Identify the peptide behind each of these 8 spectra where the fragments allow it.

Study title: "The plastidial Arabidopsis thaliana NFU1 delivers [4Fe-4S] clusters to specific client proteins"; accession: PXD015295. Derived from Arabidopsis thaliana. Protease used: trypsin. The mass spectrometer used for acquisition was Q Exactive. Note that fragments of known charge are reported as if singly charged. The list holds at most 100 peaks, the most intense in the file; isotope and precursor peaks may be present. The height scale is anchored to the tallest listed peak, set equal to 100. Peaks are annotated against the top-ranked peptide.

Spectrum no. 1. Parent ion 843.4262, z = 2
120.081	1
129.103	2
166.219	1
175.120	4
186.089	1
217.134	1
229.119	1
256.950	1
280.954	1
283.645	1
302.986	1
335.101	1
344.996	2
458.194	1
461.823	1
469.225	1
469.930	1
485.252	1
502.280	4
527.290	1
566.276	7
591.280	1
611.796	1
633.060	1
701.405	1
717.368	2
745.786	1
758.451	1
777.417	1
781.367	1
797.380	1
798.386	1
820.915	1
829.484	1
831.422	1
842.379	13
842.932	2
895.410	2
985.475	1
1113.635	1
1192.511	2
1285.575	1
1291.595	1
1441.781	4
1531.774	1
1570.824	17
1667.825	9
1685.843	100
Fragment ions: 175.120 -> y1; 701.405 -> y6; 1113.635 -> y10; 1441.781 -> y13; 1570.824 -> y14; 458.194 -> b4; 985.475 -> b9; 1285.575 -> b12; 1685.843 -> p
Best hit: N[+0.9840]EGRDLAVEGNEIIR
Confidence: 75%
Competing matches: another sequence or form, 25%

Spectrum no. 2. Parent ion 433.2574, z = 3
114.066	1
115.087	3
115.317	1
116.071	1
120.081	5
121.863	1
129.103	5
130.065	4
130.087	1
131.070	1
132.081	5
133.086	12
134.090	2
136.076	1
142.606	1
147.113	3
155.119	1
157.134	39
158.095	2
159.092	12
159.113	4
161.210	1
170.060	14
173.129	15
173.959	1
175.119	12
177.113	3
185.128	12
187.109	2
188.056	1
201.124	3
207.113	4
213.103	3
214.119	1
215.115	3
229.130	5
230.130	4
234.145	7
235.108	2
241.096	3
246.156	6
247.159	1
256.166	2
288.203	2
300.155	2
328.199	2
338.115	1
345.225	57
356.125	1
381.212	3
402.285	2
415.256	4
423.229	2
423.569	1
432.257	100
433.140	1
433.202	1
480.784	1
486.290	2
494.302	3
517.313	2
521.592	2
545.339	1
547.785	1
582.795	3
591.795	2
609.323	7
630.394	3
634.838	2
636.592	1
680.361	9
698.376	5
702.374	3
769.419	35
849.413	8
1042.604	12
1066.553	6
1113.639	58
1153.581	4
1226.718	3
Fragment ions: no assignments
Best hit: unidentified

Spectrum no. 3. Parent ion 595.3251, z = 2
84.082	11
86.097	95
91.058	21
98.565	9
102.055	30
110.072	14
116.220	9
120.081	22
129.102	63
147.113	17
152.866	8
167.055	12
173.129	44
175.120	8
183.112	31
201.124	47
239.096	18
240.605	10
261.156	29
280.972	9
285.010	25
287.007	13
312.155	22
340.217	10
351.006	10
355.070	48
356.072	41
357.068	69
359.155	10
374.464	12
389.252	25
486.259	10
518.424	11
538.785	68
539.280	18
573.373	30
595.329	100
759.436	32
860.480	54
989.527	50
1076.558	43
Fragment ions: 147.113 -> y1; 261.156 -> y2; 389.252 -> y3; 573.373 -> y5; 759.436 -> y7; 860.480 -> y8; 989.527 -> y9; 1076.558 -> y10; 538.785 -> y10++; 201.124 -> b2; 129.102 -> y1-H2O; 486.259 -> y9-H2O++; 183.112 -> b2-H2O; 312.155 -> b3-H2O; 173.129 -> a2; 595.329 -> p++; 359.155 -> internal-TGEA; 84.082 -> imm(K-NH3); 86.097 -> imm(L/I); 102.055 -> imm(E)
Best hit: LSETGEAIKNK
Confidence: 99%
Competing matches: none found
Formula: C50H88N14O19; Calculated mass: 1188.6350 Da

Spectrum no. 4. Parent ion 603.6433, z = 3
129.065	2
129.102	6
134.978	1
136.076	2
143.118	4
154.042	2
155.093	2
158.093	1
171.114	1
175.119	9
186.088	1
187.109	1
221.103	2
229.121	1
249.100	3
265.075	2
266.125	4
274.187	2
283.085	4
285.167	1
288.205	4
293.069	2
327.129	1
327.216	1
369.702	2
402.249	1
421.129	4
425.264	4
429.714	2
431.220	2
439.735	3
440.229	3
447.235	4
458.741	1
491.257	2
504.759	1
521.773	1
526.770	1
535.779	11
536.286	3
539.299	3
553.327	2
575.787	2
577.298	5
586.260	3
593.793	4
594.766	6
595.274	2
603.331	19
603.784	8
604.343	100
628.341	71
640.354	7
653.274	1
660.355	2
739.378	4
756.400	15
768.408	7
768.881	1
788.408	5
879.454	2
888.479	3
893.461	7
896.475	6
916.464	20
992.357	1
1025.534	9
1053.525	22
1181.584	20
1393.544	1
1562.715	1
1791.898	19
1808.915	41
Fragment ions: 175.119 -> y1; 274.187 -> y2; 402.249 -> y3; 628.341 -> y5; 756.400 -> y6; 893.461 -> y7; 447.235 -> y7++; 575.787 -> y9++; 171.114 -> b2; 327.216 -> b3; 788.408 -> b7; 916.464 -> b8; 458.741 -> b8++; 1053.525 -> b9; 1181.584 -> b10; 158.093 -> y1-NH3; 739.378 -> y6-NH3; 369.702 -> y6-H2O++; 143.118 -> a2; 1025.534 -> a9; 1808.915 -> p; 186.088 -> internal-QG; 266.125 -> internal-QH
Best hit: AVRFQGQ[+0.9840]QHQPEQVR
Confidence: 55%
Competing matches: AVRFQ[+0.9840]GQQHQPEQVR, 40%
The fragments leave the site open.

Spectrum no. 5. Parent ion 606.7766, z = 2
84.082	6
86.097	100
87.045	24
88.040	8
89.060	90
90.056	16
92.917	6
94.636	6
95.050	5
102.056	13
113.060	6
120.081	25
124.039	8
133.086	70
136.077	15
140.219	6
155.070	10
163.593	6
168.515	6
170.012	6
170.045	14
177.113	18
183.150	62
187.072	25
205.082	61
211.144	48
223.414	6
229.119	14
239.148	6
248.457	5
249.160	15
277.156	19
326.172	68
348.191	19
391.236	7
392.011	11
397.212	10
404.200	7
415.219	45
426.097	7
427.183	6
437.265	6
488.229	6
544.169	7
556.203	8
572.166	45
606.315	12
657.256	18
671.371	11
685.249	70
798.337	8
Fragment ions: 90.056 -> y1; 205.082 -> y2; 415.219 -> y4; 277.156 -> b2; 348.191 -> b3; 556.203 -> b5; 685.249 -> b6; 798.337 -> b7; 187.072 -> y2-H2O; 397.212 -> y4-H2O; 249.160 -> a2; 657.256 -> a6; 326.172 -> internal-PLD; 86.097 -> imm(L/I); 88.040 -> imm(D); 102.056 -> imm(E); 136.077 -> imm(Y)
Best hit: IYAC[+47.9847]GELPLDA
Confidence: 85%
Competing matches: another sequence or form, 15%
Formula: C52H81N11O20S; Calculated mass: 1211.5380 Da

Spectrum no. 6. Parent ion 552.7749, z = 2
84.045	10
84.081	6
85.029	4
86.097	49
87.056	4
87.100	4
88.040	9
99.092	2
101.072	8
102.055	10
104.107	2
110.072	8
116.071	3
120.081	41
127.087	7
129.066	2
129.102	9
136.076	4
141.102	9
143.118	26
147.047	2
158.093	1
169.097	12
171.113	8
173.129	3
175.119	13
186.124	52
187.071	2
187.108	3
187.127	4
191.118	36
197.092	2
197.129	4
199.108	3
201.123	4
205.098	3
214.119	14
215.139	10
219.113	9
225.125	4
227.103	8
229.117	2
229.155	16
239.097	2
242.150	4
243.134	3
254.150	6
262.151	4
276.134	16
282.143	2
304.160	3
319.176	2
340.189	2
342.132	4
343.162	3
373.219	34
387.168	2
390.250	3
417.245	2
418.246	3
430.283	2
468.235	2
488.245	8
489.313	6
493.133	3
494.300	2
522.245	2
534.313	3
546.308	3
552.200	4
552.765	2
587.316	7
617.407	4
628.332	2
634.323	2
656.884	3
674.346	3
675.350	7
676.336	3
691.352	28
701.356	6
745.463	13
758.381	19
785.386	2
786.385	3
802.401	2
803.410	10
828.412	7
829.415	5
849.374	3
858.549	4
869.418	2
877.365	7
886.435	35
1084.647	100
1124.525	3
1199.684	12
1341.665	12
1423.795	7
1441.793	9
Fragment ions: 175.119 -> y1; 373.219 -> y3; 488.245 -> y4; 587.316 -> y5; 701.356 -> y6; 758.381 -> y7; 886.435 -> y9; 219.113 -> b2; 276.134 -> b3; 158.093 -> y1-NH3; 869.418 -> y9-NH3; 191.118 -> a2; 87.056 -> imm(N); 88.040 -> imm(D); 120.081 -> imm(F)
Best hit: AFGAGNVDPTR
Confidence: 99%
Competing matches: none found
Formula: C47H73N15O16; Calculated mass: 1103.5360 Da

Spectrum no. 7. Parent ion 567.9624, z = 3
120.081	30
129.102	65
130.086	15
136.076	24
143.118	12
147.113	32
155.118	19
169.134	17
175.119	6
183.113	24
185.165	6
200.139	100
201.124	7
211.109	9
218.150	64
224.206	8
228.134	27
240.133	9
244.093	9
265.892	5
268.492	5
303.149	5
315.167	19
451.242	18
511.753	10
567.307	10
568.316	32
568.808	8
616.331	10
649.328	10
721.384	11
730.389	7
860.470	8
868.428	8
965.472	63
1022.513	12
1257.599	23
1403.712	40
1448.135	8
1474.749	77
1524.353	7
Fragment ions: 147.113 -> y1; 218.150 -> y2; 183.113 -> y3++; 721.384 -> y6; 868.428 -> y7; 965.472 -> y8; 1022.513 -> y9; 511.753 -> y9++; 129.102 -> y1-H2O; 130.086 -> y1-NH3; 200.139 -> y2-H2O; 201.124 -> y2-NH3; 120.081 -> imm(F)
Best hit: QHNGKIGPM[+15.9949]LNEFAK isolated at M+2
Confidence: 90%
Competing matches: NLAGDVIGTRTEAADAK, 5%
The evidence is split between these peptides.
Formula: C74H118N22O22S; Calculated mass: 1698.8512 Da

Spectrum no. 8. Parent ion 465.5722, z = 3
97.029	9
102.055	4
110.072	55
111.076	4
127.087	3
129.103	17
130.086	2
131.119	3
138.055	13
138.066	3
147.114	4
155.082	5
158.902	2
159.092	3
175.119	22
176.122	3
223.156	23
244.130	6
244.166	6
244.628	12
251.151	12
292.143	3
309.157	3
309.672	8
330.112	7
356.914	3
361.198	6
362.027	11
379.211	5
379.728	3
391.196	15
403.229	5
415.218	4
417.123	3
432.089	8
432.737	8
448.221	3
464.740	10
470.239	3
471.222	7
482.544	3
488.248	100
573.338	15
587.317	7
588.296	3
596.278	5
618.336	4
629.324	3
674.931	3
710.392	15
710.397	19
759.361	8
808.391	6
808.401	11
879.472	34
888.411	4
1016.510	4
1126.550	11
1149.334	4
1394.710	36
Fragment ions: 175.119 -> y1; 391.196 -> y3; 488.248 -> y4; 244.628 -> y4++; 587.317 -> y5; 759.361 -> y6; 888.411 -> y7; 1016.510 -> y8; 629.324 -> y10++; 251.151 -> b2; 379.211 -> b3; 808.391 -> b6; 470.239 -> y4-H2O; 471.222 -> y4-NH3; 1126.550 -> y9-H2O; 361.198 -> b3-H2O; 618.336 -> b5-H2O; 309.672 -> b5-H2O++; 223.156 -> a2; 1394.710 -> p; 102.055 -> imm(E); 110.072 -> imm(H); 111.076 -> imm(H) iso1; 176.122 -> y1 iso1
Best hit: HIQKED[+57.0215]VPSER
Confidence: 75%
Competing matches: another sequence or form, 25%